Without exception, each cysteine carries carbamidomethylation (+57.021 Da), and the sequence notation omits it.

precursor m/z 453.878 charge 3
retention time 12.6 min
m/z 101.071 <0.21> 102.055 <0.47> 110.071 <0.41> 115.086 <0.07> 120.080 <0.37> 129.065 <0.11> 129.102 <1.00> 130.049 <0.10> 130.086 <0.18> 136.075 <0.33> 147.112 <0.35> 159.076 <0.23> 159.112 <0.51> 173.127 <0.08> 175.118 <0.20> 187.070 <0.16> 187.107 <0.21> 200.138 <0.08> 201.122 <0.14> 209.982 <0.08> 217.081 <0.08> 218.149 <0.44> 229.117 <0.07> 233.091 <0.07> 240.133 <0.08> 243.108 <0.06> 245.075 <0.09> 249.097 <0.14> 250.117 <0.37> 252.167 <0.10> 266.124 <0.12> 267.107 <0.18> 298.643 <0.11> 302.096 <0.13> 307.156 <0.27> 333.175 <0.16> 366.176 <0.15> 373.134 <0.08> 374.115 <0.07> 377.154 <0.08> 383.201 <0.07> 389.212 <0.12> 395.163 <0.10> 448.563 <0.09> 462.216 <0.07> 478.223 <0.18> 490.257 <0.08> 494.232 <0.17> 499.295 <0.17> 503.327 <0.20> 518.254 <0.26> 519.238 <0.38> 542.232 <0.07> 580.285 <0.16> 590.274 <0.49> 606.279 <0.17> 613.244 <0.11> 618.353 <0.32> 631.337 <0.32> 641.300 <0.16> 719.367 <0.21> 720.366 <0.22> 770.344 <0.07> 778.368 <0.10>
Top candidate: VEHQFEAGEDAK, 99%
Mods: none | Elemental formula: C58H86N16O22 | Calculated mass: 1358.6103 Da | Intensity explained: 47% | Bonds covered: 10 of 11 | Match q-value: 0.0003 | Order taken from the database: V1-E2
Explained peaks: 129.102 is y1-H2O, 590.274 is y6, 102.055 is immonium E, 218.149 is y2, 110.071 is immonium H, 519.238 is y5, 120.080 is immonium F, 147.112 is y1, 101.071 is immonium Q, 130.086 is y1-NH3, 494.232 is b4, 333.175 is y3, 641.300 is b5, 366.176 is b3, 201.122 is a2, 302.096 is internal-GED, 395.163 is internal-EHQ, 377.154 is internal-EHQ-H2O, 200.138 is y2-H2O, 373.134 is internal-AGED, 770.344 is b6, 542.232 is internal-EHQF, 462.216 is y4, 229.117 is b2

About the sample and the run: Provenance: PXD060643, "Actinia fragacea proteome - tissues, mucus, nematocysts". Species sampled: Actinia fragacea. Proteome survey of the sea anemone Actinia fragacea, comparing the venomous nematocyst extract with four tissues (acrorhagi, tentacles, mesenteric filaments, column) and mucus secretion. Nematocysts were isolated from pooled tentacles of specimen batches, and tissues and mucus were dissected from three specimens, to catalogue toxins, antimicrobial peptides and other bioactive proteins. Recorded for this sample: extract: SDT buffer protein extract, trypsin digest. Enzyme: trypsin. The measurements were made on Q Exactive HF.